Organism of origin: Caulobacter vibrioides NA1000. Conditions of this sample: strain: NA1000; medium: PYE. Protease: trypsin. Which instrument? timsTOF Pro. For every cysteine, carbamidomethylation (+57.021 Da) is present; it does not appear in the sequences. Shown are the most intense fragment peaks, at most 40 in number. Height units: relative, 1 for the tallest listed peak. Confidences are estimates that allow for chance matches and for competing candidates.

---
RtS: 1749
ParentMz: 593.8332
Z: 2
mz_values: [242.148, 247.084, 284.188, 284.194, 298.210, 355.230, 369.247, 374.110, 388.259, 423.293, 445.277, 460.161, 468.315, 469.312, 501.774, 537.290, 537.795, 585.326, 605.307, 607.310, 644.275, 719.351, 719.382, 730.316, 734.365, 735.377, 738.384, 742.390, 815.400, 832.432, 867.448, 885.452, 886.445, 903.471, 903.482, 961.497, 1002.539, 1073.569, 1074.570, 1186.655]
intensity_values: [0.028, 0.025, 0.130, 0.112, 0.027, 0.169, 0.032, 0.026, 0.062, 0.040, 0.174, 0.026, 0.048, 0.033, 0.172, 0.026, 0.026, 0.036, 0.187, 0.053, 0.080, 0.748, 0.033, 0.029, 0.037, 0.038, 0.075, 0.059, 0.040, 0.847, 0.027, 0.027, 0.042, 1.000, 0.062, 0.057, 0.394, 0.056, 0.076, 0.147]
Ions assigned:
y3+ +QIK: 388.259
y4+ +G: 445.277
y5+ +C: 605.307
y6+ +N: 719.351
y7+ +L: 832.432
y8+ +A: 903.471
y9+ +V: 1002.539
y9++: 501.774
y10+ +A: 1073.569
y10++: 537.290
b3+ +LAV: 284.194
b4+ +A: 355.230
b5+ +L: 468.315
b7+ +NC: 742.390
y7-NH3+: 815.400
y8-NH3+: 886.445
precursor-NH3++: 585.326
precursor+: 1186.655
internal QI: 242.148
internal NCGQ: 460.161
y10++ isotope: 537.795
Shortlist:
  LAVALNCGQIK	99%
PTMs: only the fixed ones
Theoretical neutral mass: 1185.6540 Da
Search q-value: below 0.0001
Protein match: Enolase (eno, B8GW68)
Position in protein: 378-388
Precursor neutral mass: 1185.652 Da
Peptide ends: one end was not made by the enzyme